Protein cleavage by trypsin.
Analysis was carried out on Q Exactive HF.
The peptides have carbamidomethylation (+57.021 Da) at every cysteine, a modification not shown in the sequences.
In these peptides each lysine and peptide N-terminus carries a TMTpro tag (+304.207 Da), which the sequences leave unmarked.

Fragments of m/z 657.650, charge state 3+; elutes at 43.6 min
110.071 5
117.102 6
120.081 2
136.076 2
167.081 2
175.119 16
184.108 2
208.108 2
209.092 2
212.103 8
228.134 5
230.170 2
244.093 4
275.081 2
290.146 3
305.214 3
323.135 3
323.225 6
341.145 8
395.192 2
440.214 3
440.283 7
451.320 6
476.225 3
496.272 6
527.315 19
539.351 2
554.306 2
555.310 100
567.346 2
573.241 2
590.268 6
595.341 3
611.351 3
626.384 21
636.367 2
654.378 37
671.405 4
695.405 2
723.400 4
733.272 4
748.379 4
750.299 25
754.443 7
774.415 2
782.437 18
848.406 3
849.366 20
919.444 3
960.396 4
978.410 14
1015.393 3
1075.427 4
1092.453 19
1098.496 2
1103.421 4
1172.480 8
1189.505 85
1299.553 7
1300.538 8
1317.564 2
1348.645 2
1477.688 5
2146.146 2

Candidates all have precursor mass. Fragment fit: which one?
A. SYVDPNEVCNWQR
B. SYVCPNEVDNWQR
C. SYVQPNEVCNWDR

The answer is SYVQPNEVCNWDR, option C. Matched b and y ions: 4 for A, 4 for B and 13 for C.

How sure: firm
Fragment ions: 136.076 [immonium Y]; 175.119 [y1]; 184.108 [int(PN-CO)]; 212.103 [int(PN)]; 228.134 [int(VQ)]; 244.093 [int(NE)]; 275.081 [int(CN)]; 290.146 [y2]; 305.214 [intact tag]; 323.135 [int(PNE-H2O)]; 341.145 [int(PNE)]; 440.214 [int(PNEV)]; 476.225 [y3]; 527.315 [a2]; 555.310 [b2]; 573.241 [y4-NH3]; 590.268 [y4]; 626.384 [a3]; 636.367 [b3-H2O]; 654.378 [b3]; 733.272 [y5-NH3]; 750.299 [y5]; 754.443 [a4]; 782.437 [b4]; 849.366 [y6]; 960.396 [y7-H2O]; 978.410 [y7]; 1075.427 [y8-NH3]; 1092.453 [y8]; 1172.480 [y9-NH3]; 1189.505 [y9]; 1299.553 [y10-H2O]; 1300.538 [y10-NH3]; 1317.564 [y10]